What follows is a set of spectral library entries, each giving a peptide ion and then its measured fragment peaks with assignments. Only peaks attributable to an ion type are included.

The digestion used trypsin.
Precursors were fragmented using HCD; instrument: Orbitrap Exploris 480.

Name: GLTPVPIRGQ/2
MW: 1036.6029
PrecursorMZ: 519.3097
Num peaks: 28
143.118 115 a2
169.134 200 internal-PV-CO
171.113 169 b2
181.097 32 internal-TP-H2O
197.129 151 internal-PV
199.108 26 internal-TP
244.166 22 a3
254.151 16 b3-H2O
272.161 109 b3
280.164 41 internal-TPV-H2O
285.672 160 y5^2+
298.176 31 internal-TPV
335.206 20 y6^2+
351.202 22 b4-H2O
360.199 16 y3
383.733 108 y7^2+
425.251 112 y8-H2O^2+
434.257 77 y8^2+
450.271 26 b5-H2O
468.279 14 b5
473.281 15 y4
510.305 88 parent-H2O^2+
553.309 29 y5-NH3
570.336 999 y5
669.404 119 y6
749.430 23 y7-NH3
766.458 775 y7
867.500 45 y8
Chance of being right: 99%